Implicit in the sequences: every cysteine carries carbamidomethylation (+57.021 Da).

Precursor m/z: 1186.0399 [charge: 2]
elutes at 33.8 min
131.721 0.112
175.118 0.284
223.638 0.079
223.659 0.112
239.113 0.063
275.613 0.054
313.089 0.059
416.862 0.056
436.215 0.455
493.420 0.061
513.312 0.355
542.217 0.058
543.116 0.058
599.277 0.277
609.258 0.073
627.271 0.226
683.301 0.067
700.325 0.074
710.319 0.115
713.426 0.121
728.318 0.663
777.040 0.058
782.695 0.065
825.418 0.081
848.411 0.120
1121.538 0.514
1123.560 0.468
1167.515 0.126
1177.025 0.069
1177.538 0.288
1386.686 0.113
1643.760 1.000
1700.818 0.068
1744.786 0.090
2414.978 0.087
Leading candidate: SVSESHTPCPSESTGDTVPLQR (confidence 0.90)
Mods: only the fixed ones; Elemental formula: C96H155N29O39S; Calculated monoisotopic mass: 2370.0758 Da; Bond coverage: 6 of 21; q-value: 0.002; Source protein: TBC1 domain family member 22A (Tbc1d22a, Q8R5A6); Position in protein: 142-163; Organism: Mus musculus; Observed mass: 2370.065 Da; Residues the ladder does not order: S1-H6, P8-C9, P10-D16, T17-V18, P19-Q21
Peak labels:
175.118: y1+
513.312: y4+
713.426: y6+
1386.686: y13+
1643.760: y15+
627.271: b6+
728.318: b7+
609.258: b6-H2O+
599.277: a6+
700.325: a7+
1177.025: precursor-H2O++
239.113: internal HT

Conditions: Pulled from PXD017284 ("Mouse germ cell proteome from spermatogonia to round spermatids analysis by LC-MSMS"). Biological source: Mus musculus. Recorded for this sample: material: male germ cells; fraction: fraction 1. The digestion used trypsin. Fragmentation by HCD; spectra measured on Q Exactive HF.